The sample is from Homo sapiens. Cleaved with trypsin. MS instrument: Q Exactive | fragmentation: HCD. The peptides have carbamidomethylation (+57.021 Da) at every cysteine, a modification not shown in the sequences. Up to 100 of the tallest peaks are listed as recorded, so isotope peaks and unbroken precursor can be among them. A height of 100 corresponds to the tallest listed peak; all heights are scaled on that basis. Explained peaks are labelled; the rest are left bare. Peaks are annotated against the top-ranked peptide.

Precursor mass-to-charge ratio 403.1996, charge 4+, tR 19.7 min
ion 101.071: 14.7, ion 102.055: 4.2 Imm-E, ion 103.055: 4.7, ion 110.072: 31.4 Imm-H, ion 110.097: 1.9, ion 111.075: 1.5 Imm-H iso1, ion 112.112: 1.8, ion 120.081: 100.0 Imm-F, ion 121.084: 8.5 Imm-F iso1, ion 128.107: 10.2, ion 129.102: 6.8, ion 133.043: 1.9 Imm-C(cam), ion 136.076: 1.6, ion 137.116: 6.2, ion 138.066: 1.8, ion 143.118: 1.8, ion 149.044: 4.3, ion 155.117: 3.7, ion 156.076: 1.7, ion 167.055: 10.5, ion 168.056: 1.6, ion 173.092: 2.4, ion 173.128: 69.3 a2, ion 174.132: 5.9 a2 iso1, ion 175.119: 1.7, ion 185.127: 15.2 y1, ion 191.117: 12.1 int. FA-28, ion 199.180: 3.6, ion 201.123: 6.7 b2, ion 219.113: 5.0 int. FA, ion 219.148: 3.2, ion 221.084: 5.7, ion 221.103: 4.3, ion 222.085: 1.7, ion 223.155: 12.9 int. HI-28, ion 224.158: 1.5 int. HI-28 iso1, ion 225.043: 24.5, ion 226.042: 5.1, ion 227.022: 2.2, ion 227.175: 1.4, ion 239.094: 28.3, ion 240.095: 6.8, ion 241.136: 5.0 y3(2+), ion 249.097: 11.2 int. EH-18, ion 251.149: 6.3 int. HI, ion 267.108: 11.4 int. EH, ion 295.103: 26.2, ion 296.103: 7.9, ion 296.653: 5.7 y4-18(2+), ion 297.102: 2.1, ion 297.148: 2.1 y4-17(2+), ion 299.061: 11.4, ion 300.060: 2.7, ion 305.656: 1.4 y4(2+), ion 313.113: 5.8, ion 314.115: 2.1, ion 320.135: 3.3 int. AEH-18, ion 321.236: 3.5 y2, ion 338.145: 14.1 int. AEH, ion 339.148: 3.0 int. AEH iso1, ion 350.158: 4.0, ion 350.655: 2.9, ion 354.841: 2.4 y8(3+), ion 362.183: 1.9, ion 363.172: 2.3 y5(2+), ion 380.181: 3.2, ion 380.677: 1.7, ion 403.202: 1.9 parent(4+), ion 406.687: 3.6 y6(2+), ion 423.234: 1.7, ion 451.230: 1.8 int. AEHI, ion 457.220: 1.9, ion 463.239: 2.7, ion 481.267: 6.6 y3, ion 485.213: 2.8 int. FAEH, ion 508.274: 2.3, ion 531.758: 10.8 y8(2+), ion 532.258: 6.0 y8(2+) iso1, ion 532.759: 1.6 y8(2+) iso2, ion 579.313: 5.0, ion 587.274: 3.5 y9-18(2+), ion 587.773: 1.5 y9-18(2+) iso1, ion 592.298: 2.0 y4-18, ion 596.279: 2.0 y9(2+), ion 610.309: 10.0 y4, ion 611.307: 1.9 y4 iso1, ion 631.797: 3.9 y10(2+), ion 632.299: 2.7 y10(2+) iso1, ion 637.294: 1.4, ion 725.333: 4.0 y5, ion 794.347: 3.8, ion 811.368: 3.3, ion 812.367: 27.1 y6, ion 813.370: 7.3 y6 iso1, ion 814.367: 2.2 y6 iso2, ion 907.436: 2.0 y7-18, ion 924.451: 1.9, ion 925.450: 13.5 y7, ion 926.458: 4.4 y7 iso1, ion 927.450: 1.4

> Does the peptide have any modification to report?
Reportable modification: yes; a heavy SILAC label on K12 and a heavy SILAC label on R13.

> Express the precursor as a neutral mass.
That works out to 1608.769 Da: (m/z − 1.00728) × 4.

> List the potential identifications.
TVFAEHISDECK(+8)R(+10) (confidence 0.99)

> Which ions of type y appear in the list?
y1, y2, y3, y4, y5, y6, y7, y8, y9 and y10.